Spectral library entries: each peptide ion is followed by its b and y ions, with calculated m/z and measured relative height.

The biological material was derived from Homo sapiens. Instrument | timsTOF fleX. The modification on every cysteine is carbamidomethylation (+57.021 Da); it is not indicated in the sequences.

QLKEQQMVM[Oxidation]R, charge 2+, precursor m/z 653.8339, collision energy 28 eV
421.223	45	y(3)
552.263	100	y(4)
680.322	100	y(5)
808.380	68	y(6)
937.423	51	y(7)

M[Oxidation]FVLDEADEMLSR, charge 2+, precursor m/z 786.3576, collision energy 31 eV
262.151	25	y(2)
295.111	47	b(2)
375.235	24	y(3)
394.180	100	b(3)
507.264	45	b(4)
622.291	35	b(5)
635.318	43	y(5)
750.345	33	y(6)
751.333	30	b(6)
821.382	28	y(7)
822.370	15	b(7)
937.397	25	b(8)
950.425	24	y(8)
1065.452	35	y(9)
1066.440	43	b(9)
1178.536	30	y(10)
1197.480	19	b(10)
1277.604	38	y(11)
1310.564	15	b(11)

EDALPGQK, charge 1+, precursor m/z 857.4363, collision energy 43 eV
316.114	40	b(3)
429.246	100	y(4)
542.330	41	y(5)
583.272	28	b(6)
613.367	40	y(6)
711.331	38	b(7)

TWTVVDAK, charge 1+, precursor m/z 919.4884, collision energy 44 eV
288.134	59	b(2)
389.182	93	b(3)
432.245	76	y(4)
488.250	12	b(4)
531.314	52	y(5)
587.319	67	b(5)
632.361	52	y(6)
702.346	100	b(6)
773.383	58	b(7)
818.441	46	y(7)

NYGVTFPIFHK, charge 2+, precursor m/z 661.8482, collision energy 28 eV
278.114	100	b(2)
284.172	45	y(2)
335.135	61	b(3)
431.240	67	y(3)
434.203	50	b(4)
535.251	48	b(5)
544.324	14	y(4)
641.377	81	y(5)
682.320	50	b(6)
779.372	36	b(7)
788.445	58	y(6)
889.493	75	y(7)
892.456	8	b(8)
988.561	36	y(8)
1045.583	47	y(9)